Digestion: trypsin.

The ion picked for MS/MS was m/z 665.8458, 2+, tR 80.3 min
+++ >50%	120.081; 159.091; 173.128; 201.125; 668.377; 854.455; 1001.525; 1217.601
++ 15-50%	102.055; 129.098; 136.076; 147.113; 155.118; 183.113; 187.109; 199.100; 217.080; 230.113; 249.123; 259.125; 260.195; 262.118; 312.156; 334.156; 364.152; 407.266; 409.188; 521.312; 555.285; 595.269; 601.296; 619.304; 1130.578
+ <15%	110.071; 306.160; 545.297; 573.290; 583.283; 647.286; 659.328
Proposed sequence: LSEFWFNFLK (confident)
Molecular formula: C68H91N13O15
Precursor error: +1.0 ppm
Matched intensity: 74%
Fragment annotation: 102.055 [imm(E)] | 120.081 [imm(F)] | 147.113 [y1] | 159.091 [imm(W)] | 173.128 [a2] | 183.113 [b2-18] | 201.125 [b2] | 260.195 [y2] | 262.118 [int(FN)] | 306.160 [int(FW-28)] | 312.156 [b3-18] | 334.156 [int(FW)] | 364.152 [int(SEF)] | 407.266 [y3] | 409.188 [int(FNF)] | 521.312 [y4] | 595.269 [int(FWFN)] | 668.377 [y5] | 854.455 [y6] | 1001.525 [y7] | 1130.578 [y8] | 1217.601 [y9]